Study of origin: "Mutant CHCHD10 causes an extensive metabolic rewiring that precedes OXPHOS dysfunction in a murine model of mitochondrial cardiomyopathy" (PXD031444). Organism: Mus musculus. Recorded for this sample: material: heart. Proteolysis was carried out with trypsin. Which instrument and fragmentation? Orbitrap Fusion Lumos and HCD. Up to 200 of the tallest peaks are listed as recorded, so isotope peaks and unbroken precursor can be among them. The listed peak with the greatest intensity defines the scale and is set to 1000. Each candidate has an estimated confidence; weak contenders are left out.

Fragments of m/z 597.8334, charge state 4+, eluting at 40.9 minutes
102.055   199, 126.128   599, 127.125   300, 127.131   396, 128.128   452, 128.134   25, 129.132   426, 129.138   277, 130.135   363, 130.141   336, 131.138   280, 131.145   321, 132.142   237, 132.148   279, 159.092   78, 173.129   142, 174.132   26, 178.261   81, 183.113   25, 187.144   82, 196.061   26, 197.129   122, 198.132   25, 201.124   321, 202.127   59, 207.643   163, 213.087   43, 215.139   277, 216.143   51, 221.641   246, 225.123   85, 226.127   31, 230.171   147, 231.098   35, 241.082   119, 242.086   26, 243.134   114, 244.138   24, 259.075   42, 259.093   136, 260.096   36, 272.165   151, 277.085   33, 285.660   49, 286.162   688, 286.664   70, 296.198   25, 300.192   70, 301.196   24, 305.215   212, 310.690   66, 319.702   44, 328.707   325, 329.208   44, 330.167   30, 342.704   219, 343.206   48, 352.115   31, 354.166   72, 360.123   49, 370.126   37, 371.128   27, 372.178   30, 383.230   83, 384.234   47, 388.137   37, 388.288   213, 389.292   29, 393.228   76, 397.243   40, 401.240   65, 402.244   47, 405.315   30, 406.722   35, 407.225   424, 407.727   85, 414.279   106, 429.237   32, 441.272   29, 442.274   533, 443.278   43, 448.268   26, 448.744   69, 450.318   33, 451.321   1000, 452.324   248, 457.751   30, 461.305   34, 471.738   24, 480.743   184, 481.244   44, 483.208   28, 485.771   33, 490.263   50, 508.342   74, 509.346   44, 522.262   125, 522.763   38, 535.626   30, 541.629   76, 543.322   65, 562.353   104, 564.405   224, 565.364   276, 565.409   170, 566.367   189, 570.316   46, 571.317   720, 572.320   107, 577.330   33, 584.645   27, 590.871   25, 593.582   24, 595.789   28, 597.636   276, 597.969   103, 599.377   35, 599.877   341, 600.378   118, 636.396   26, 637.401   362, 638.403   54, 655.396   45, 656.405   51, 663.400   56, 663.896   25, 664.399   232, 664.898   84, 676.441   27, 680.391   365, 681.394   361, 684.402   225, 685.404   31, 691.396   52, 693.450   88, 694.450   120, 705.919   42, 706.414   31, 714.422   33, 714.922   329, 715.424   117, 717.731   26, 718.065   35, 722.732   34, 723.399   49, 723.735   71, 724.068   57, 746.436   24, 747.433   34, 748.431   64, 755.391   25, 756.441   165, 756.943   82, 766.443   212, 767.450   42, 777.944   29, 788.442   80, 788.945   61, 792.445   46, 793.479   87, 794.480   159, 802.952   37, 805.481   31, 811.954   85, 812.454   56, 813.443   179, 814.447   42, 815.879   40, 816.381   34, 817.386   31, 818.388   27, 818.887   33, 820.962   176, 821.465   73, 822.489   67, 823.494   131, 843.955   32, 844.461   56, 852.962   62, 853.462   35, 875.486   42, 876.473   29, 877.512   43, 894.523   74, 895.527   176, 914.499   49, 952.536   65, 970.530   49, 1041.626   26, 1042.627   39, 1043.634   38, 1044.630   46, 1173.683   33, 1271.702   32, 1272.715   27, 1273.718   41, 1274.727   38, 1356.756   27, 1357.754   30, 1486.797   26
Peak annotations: 451.32 = y1 | 637.40 = y2 | 766.44 = y3 | 599.88 = y4(2+) | 664.40 = y5(2+) | 714.92 = y6(2+) | 788.44 = y7(2+) | 852.96 = y8(2+) | 442.27 = b1 | 221.64 = b1(2+) | 571.32 = b2 | 286.16 = b2(2+) | 684.40 = b3 | 342.70 = b3(2+) | 813.44 = b4 | 407.23 = b4(2+) | 480.74 = b5(2+) | 595.79 = b7(2+) | 541.63 = b8(3+) | 584.65 = b9(3+) | 310.69 = y2-NH3(2+) | 748.43 = y3-H2O | 590.87 = y4-H2O(2+) | 655.40 = y5-H2O(2+) | 705.92 = y6-H2O(2+) | 756.44 = y7-CH4SO(2+) | 820.96 = y8-CH4SO(2+) | 843.96 = y8-H2O(2+) | 471.74 = b5-H2O(2+) | 522.26 = b6-H2O(2+) | 414.28 = a1 | 543.32 = a2 | 656.41 = a3 | 593.58 = precursor-NH3(4+) | 213.09 = int. TE-H2O | 215.14 = int. EI-CO | 225.12 = int. EI-H2O | 231.10 = int. TE | 243.13 = int. EI | 259.08 = int. EM(ox)-H2O | 277.09 = int. EM(ox) | 354.17 = int. EIE-H2O | 372.18 = int. EIE | 562.35 = int. EK(tmtpro) | 663.40 = int. TEK(tmtpro) | 691.40 = int. EK(tmtpro)E | 792.45 = int. TEK(tmtpro)E | 102.06 = imm(E) | 159.09 = imm(W) | 305.22 = tag ion | 126.13 = reporter | 127.13 = reporter | 127.13 = reporter | 128.13 = reporter | 128.13 = reporter | 129.13 = reporter | 129.14 = reporter | 130.14 = reporter | 130.14 = reporter | 131.14 = reporter | 131.15 = reporter | 132.14 = reporter | 132.15 = reporter | 216.14 = int. EI-CO iso1 | 226.13 = int. EI-H2O iso1 | 244.14 = int. EI iso1 | 286.66 = b2(2+) iso1 | 343.21 = b3(2+) iso1 | 407.73 = b4(2+) iso1 | 443.28 = b1 iso1 | 452.32 = y1 iso1 | 481.24 = b5(2+) iso1 | 522.76 = b6-H2O(2+) iso1 | 572.32 = b2 iso1 | 600.38 = y4(2+) iso1 | 638.40 = y2 iso1 | 664.90 = y5(2+) iso1 | 685.40 = b3 iso1 | 715.42 = y6(2+) iso1 | 756.94 = y7-CH4SO(2+) iso1 | 767.45 = y3 iso1 | 788.95 = y7(2+) iso1 | 814.45 = b4 iso1 | 821.47 = y8-CH4SO(2+) iso1 | 844.46 = y8-H2O(2+) iso1 | 853.46 = y8(2+) iso1
Top candidate: (tmtpro)-HEIEM(ox)TEK(tmtpro)EWK(tmtpro) (99%)
Monoisotopic mass: 2387.2977 Da; Explained intensity: 64%; Bond coverage: 10 of 10; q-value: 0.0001; From protein: Laminin subunit alpha-2 (Lama2, Q60675); Location: 1298-1308; Measured neutral mass: 2387.304 Da; Residues the ladder does not order: none